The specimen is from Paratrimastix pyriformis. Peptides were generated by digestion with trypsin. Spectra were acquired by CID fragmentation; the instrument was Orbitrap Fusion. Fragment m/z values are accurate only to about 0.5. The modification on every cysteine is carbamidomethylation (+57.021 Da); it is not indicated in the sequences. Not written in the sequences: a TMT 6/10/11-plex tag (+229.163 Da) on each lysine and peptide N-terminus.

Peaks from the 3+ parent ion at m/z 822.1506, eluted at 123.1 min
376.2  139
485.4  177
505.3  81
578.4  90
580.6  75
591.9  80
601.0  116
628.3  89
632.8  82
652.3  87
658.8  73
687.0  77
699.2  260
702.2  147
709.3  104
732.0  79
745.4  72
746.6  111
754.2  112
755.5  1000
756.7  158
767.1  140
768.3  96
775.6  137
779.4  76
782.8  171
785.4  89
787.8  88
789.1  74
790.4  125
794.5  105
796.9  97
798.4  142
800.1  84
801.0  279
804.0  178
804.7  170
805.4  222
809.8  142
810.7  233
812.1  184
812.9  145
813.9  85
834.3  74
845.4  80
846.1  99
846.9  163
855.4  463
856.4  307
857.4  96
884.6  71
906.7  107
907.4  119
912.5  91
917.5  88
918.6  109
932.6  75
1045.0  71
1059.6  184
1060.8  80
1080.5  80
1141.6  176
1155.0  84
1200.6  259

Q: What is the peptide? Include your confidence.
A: QAAAQVGPFTPVLVTPGPQK
Assignment confidence: secure, 99%

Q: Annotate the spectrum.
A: 376.2 is y1 | 591.9 is b10-H2O^2 | 601.0 is b10^2 | 632.8 is y10^2 | 746.6 is b13-H2O^2 | 755.5 is y5 or b13^2 | 798.4 is b6 | 805.4 is y13^2 or b14^2 | 834.3 is y14^2 | 855.4 is b7 or b15^2 | 856.4 is y6 | 857.4 is y6 M+1 | 932.6 is b17^2 | 1200.6 is b10

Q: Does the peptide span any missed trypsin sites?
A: None were missed.

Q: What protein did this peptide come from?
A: Cell envelope integrity protein TolA (PAPYR_3862, A0ABQ8US02), residues 411 to 430.